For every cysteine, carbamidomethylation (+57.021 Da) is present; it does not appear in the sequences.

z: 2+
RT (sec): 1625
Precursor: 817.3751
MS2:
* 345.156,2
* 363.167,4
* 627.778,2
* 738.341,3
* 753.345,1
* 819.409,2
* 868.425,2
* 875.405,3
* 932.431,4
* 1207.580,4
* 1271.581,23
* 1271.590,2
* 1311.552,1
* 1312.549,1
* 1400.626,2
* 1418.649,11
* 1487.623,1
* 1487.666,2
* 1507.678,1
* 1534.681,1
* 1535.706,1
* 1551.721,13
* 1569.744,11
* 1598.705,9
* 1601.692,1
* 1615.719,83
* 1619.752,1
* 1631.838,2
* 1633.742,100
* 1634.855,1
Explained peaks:
738.341	y7
875.405	y8
932.431	y9
1271.581	y12
1418.649	y13
753.345	y14^2+
363.167	b3
1487.623	b14
868.425	y9-CH4SO
1207.580	y12-CH4SO
627.778	y12-NH3^2+
1487.666	y14-H2O
345.156	b3-H2O
1311.552	b12-H2O
1312.549	b12-NH3
1633.742	p
Proposed sequence: QSFPNQGHTM(+15.99)NASAK
Confidence: 99%
Modifications: oxidation on M10
Formula: C67H104N22O24S
Monoisotopic mass: 1632.7315 Da
Precursor mass error: +2.6 ppm
Bonds covered: 7 of 14
Protein match: Alpha/beta hydrolase (D1632_03905, A0A3M7LG72)
Organism: Chryseobacterium nematophagum
Observed mass: 1632.736 Da

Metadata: The sample under study is from Chryseobacterium nematophagum. Recorded for this sample: material: culture supernatant (secreted proteins); genotype: wild type; time: overnight culture; extract: TCA precipitation. Protease used: trypsin. These spectra were measured on timsTOF HT.